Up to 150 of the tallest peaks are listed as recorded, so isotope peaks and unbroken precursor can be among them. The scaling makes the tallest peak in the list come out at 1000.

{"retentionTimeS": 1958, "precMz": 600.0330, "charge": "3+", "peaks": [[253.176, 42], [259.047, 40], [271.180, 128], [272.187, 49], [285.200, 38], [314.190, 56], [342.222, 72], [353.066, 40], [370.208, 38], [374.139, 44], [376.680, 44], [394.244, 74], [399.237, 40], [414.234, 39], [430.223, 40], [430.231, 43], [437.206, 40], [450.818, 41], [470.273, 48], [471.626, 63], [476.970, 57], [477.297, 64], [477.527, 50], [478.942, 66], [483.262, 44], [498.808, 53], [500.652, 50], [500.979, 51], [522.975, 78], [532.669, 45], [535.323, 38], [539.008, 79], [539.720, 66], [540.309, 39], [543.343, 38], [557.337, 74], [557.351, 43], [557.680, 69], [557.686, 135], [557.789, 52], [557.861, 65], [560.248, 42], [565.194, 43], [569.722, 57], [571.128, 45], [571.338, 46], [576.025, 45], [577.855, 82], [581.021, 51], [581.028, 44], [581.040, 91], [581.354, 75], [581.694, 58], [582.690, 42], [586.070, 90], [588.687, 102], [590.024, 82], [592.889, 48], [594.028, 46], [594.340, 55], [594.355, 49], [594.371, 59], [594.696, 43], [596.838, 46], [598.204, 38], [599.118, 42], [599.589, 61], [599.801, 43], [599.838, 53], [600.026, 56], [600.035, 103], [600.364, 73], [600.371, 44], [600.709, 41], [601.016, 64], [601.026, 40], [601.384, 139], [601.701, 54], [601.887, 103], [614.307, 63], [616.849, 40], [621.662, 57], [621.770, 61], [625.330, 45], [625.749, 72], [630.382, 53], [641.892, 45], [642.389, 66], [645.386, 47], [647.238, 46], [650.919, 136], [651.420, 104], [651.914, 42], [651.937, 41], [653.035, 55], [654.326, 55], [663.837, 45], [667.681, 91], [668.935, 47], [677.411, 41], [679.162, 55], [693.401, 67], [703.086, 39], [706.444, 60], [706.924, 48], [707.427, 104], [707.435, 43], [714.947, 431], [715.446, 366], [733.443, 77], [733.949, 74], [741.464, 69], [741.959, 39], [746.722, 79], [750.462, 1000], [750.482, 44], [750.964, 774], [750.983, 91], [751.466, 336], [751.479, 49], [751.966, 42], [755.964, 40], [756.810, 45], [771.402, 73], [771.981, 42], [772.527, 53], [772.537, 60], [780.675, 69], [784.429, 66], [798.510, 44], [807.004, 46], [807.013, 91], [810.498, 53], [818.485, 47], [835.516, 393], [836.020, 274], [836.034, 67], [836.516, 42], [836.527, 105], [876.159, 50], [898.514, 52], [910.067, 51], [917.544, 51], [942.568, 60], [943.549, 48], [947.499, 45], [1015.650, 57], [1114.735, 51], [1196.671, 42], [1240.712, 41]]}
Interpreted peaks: y7+ = 772.527, y8++ +K = 450.818, y9+ +D = 1015.650, y10+ +V = 1114.735, y10++ = 557.861, y12++ +VS = 650.919, y13++ +Q = 714.947, y14++ +A = 750.462, y15++ +I = 807.004, y16++ +G = 835.516, y17+++ +A = 581.028, b5+ = 370.208, b13+ = 1196.671, y12-NH3++ = 642.389, y13-NH3++ = 706.444, y14-H2O++ = 741.464, prec-H2O+++ = 594.028, prec-NH3+++ = 594.355, prec+++ = 600.035, int. QVSV = 414.234, int. SVDK = 430.231, prec+++ isotope = 600.364, prec+++ isotope = 600.371, prec+++ 2nd isotope = 600.709, y12++ isotope = 651.420, y13++ isotope = 715.446, y14++ isotope = 750.964, y14++ 2nd isotope = 751.466, y14++ 3rd isotope = 751.966, y16++ isotope = 836.020, y16++ 2nd isotope = 836.516, y16++ 2nd isotope = 836.527
Peptide: GAGIAQVSVDKGLKTLLK
Reliability: 90%
Bonds covered: 11 of 17; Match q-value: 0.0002; Species: Mus musculus; Measured neutral mass: 1797.077 Da

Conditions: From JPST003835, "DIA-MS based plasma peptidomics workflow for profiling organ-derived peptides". Sample source (organism): Mus musculus. Sample details: material: liver; extract: endogenous peptide extract. The workflow contained no protease digestion step. Instrument for these spectra: timsTOF HT.